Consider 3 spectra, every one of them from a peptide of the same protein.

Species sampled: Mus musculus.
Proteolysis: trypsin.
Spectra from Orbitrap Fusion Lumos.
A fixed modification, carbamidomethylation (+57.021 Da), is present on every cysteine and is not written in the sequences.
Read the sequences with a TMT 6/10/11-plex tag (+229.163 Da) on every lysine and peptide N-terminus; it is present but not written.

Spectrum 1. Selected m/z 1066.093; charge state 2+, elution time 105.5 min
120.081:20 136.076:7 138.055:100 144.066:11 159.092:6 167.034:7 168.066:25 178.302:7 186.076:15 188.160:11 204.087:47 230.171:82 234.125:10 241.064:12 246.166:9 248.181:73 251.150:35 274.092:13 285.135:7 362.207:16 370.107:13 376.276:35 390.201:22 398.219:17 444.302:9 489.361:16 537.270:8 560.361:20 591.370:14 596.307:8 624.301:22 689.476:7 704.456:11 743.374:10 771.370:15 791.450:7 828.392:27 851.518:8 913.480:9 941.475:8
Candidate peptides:
1. CFSFGIGQGASTSLIK, 0.99
Assigned peaks:
mz,ion
120.08,imm F
230.17,cleaved tag
362.21,a1
376.28,y1
390.20,b1
489.36,y2
537.27,b2
596.31,a3
624.30,b3
689.48,y4
743.37,a4
771.37,b4
828.39,b5
913.48,a6
941.48,b6

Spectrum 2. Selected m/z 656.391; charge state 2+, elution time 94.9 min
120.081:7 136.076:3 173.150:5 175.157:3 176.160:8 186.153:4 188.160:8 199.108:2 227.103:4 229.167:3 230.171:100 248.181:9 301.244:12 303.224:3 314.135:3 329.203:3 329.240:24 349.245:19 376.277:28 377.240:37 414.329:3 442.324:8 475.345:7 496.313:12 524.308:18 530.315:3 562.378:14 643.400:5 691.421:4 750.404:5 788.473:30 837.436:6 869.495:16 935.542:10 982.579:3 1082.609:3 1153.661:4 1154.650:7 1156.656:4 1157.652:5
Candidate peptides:
1. FFPESVK, 0.99
Assigned peaks:
mz,ion
120.08,imm F
199.11,int(PE-CO)
227.10,int(PE)
230.17,cleaved tag
314.14,int(PES)
349.25,a1
376.28,y1
377.24,b1
475.35,y2
496.31,a2
524.31,b2
562.38,y3
691.42,y4
750.40,b4
788.47,y5
837.44,b5
935.54,y6

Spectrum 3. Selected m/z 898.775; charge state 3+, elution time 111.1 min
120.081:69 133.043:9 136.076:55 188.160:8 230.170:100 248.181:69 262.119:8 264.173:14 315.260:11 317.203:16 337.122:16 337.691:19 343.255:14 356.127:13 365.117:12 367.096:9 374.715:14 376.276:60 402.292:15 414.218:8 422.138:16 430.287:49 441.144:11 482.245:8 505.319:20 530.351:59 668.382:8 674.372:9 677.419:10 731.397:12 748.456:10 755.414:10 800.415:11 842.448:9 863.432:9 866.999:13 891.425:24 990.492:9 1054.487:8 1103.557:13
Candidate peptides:
1. SLPM[Oxidation]GCYFNIYGFGSSYEK, 0.99
Assigned peaks:
mz,ion
120.08,imm F
133.04,imm C(cam)
136.08,imm Y
230.17,cleaved tag
262.12,int(FN)
317.20,b1
376.28,y1
402.29,a2
430.29,b2
505.32,y2
668.38,y3
674.37,b4
731.40,b5
755.41,y4
842.45,y5
863.43,a6
891.43,b6
990.49,b7-CH4SO
1054.49,b7
1103.56,y8

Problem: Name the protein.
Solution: von Willebrand factor A domain-containing protein 5A (Vwa5a, Q99KC8).

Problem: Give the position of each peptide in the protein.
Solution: SLPMGCYFNIYGFGSSYEK (319-337), FFPESVK (338-344), CFSFGIGQGASTSLIK (416-431).

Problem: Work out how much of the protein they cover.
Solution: 42 of 793 residues; coverage 5%.